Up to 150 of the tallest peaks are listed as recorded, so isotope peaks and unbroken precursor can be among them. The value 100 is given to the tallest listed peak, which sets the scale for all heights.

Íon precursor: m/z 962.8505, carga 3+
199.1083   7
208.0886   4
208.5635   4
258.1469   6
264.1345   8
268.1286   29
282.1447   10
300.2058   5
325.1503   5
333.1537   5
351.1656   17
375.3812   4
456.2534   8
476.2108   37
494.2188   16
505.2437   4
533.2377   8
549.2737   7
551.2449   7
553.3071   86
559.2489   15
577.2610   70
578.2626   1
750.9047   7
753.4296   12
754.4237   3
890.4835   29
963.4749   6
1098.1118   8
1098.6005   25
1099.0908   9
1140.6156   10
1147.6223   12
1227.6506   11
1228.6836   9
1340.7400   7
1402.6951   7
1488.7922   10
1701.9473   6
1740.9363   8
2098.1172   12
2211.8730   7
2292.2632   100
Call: [Gln->pyro-Glu]-QPSPTTPPPWLTLFLSHLHSLPPPSR (fairly confident)
Chemical formula: C137H204N34O35
Precursor error: +2.4 ppm
Matched intensity: 71%
Protein match: Pyridoxamine 5'-phosphate oxidase Alr4036 family FMN-binding domain-containing protein (SMACR_01683, A0A8S9A4L1)
Observed mass: 2885.530 Da
Residues whose order the peaks leave open: Q1-T5, P9-L11, T12-F14, H17-L18, S20-L21, P23-R26
Marked peaks: 199.1083 is internal-PT; 264.1345 is internal-PSP-H2O; 268.1286 is a3; 282.1447 is internal-PSP; 456.2534 is y4; 476.2108 is b5-H2O; 494.2188 is b5; 553.3071 is y5; 577.2610 is b6-H2O; 578.2626 is b6-H2O 13C; 753.4296 is y7; 890.4835 is y8; 1098.1118 is y19²⁺; 1140.6156 is y10; 1227.6506 is y11; 1340.7400 is y12; 1701.9473 is y15; 2098.1172 is y18; 2292.2632 is y20

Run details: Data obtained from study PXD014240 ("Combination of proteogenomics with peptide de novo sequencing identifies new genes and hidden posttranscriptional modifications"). Taxonomy: Sordaria macrospora. Conditions of this sample: strain: R19027 (wild type); genotype: wild type; genome: PRJNA391581; material: mycelium; time: 7 days; medium: BMM liquid medium; method: trypsin digestion, pH 8. Protease used: trypsin.